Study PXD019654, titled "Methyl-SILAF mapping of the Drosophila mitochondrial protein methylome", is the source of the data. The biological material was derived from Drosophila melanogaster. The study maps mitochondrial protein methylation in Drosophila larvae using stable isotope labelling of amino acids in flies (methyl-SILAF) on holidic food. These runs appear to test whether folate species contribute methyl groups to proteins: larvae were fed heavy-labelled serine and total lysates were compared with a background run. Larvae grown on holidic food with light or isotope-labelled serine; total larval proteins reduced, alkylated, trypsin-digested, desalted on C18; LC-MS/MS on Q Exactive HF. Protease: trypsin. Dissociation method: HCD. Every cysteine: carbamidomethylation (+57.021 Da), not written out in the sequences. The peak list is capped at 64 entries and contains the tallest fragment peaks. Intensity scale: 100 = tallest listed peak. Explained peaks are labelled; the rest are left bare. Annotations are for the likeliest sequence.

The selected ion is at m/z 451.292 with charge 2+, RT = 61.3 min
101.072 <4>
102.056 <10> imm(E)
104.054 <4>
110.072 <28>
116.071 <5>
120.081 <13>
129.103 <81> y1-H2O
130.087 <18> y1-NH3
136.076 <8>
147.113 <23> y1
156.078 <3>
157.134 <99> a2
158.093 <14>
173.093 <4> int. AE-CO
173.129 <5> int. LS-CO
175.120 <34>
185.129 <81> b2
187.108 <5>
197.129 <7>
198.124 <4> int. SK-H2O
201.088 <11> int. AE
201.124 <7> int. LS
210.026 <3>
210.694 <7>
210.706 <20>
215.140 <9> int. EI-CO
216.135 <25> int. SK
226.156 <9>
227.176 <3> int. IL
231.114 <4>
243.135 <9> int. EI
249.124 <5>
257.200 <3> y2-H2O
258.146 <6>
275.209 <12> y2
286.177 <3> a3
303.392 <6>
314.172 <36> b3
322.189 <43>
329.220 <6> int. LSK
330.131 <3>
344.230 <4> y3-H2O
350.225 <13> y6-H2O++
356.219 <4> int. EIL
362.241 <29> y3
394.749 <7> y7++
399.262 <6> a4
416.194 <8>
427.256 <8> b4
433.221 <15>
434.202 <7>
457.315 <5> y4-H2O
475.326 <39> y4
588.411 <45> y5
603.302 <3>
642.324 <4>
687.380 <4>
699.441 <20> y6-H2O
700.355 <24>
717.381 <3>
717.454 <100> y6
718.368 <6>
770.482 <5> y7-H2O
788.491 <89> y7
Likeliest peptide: LAEILSKK
Conf.: 0.99
Runners-up: none in contention
PTMs: none
Chemical formula: C41H76N10O12
Matched intensity: 73%
Cleavages seen: 7 of 7